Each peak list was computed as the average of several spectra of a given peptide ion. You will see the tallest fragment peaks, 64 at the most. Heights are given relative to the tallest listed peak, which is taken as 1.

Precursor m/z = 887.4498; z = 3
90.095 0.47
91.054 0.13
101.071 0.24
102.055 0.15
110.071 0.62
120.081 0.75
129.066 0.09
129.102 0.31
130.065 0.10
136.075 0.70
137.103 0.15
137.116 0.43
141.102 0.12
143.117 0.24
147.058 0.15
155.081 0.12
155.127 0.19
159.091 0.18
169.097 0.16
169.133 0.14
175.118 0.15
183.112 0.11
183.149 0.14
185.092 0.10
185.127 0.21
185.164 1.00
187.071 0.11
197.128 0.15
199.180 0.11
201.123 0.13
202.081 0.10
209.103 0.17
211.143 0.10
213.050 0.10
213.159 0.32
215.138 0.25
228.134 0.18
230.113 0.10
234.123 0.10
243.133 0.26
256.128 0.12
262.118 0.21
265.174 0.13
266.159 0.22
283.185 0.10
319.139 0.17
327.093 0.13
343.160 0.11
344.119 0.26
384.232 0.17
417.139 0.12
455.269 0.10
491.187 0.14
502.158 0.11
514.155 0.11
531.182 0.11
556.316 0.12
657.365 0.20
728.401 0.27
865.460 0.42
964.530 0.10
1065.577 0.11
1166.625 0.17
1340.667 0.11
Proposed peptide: VINDNFGIIEGLM(+43.01)TTVHATTATQK(+43.01) (0.60)
Fragment matches: 101.071 imm(Q), 102.055 imm(E), 110.071 imm(H), 120.081 imm(F), 185.164 a(2), 213.159 b(2), 319.139 internal NFG, 343.160 internal IND, 344.119 internal NDN, 491.187 internal NDNF

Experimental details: The sample was sourced from Escherichia coli. The data were collected using HCD fragmentation.